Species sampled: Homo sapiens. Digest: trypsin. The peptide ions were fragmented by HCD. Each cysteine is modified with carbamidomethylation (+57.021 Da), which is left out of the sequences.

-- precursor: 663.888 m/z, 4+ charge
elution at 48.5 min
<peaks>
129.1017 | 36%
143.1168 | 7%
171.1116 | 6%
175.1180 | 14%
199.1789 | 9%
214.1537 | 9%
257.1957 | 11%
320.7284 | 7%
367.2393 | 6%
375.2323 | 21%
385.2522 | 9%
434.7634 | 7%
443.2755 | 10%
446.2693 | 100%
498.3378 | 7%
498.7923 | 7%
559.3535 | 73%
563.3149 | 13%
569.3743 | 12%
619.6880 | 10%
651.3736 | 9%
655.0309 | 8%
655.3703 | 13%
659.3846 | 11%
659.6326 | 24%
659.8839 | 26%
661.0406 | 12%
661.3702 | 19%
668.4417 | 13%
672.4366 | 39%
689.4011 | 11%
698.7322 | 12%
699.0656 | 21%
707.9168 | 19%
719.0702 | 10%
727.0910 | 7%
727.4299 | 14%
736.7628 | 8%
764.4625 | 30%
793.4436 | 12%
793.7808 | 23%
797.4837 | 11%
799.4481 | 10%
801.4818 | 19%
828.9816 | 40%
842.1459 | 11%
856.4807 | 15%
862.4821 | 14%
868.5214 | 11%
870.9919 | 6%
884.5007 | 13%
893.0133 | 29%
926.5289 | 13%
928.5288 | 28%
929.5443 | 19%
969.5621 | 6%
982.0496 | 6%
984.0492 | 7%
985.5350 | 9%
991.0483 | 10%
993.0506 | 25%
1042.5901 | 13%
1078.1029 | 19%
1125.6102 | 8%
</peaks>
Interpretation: KKQIAVEAQEILRTDKELIATVR - 0.99
Mods: none
Monoisotopic mass: 2651.5334 Da
Organism: Homo sapiens
Precursor neutral mass: 2651.523 Da
Marked peaks: 129.1017: b(2)²⁺; 143.1168: internal-AV-CO; 171.1116: internal-AV; 175.1180: y(1); 257.1957: b(2); 367.2393: b(3)-H2O; 375.2323: y(3); 385.2522: b(3); 434.7634: b(8)²⁺; 446.2693: y(4); 498.3378: b(4); 498.7923: b(9)²⁺; 559.3535: y(5); 563.3149: b(10)²⁺; 569.3743: b(5); 651.3736: y(11)²⁺; 659.3846: precursor-H2O⁴⁺; 659.6326: precursor-NH3⁴⁺; 659.8839: precursor-NH3⁴⁺ iso1; 661.0406: b(17)³⁺; 661.3702: b(17)³⁺ iso1; 668.4417: b(6); 672.4366: y(6); 698.7322: b(18)³⁺; 699.0656: b(18)³⁺ iso1; 707.9168: y(12)²⁺; 719.0702: y(19)³⁺; 764.4625: y(13)²⁺; 793.7808: b(21)³⁺; 797.4837: b(7); 799.4481: y(21)³⁺; 801.4818: y(7); 828.9816: y(14)²⁺; 842.1459: y(22)³⁺; 862.4821: b(15)²⁺; 868.5214: b(8); 884.5007: y(15)-NH3²⁺; 893.0133: y(15)²⁺; 926.5289: b(16)²⁺; 928.5288: y(16)²⁺; 982.0496: b(17)-H2O²⁺; 984.0492: y(17)-H2O²⁺; 991.0483: b(17)²⁺; 993.0506: y(17)²⁺; 1042.5901: y(18)²⁺; 1078.1029: y(19)²⁺; 1125.6102: b(10)